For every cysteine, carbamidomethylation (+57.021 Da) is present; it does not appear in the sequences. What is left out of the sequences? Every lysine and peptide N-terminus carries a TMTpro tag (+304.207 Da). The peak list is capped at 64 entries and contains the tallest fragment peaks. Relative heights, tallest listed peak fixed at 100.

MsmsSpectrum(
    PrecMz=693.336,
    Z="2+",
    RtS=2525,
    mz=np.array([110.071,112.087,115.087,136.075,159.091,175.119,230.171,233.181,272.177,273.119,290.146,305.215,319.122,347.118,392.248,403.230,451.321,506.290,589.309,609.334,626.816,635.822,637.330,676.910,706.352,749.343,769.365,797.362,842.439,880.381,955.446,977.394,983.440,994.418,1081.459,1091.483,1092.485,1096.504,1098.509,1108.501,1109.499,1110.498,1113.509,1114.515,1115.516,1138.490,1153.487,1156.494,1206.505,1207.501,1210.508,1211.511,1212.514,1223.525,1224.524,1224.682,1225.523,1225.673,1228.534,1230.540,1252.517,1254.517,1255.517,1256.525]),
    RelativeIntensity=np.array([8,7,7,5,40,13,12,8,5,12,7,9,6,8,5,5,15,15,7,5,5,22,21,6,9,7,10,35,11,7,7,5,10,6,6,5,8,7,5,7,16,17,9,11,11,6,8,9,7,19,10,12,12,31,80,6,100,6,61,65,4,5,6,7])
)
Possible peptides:
1. SNMCWLRD, probability 0.99
Matched intensity: 25%; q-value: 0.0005; Species: Homo sapiens; Order not shown by the fragments: none
Peak annotations: 112.087 -> imm(R-NH3), 159.091 -> imm(W), 273.119 -> y2-NH3, 290.146 -> y2, 305.215 -> cleaved tag, 392.248 -> b1, 403.230 -> y3, 506.290 -> b2, 589.309 -> y4, 609.334 -> a3, 626.816 -> b7++, 637.330 -> b3, 749.343 -> y5, 769.365 -> a4, 797.362 -> b4, 880.381 -> y6, 955.446 -> a5, 977.394 -> y7-NH3, 983.440 -> b5, 994.418 -> y7

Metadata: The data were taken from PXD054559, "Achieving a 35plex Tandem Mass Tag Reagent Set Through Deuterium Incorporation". The analysed material came from Homo sapiens. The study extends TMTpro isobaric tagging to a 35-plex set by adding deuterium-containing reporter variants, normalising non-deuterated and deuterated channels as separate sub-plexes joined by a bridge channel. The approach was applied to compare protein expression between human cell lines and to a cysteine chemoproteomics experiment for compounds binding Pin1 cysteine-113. Experimental condition: material: cells. Protease: trypsin. Note that fragmentation was by HCD.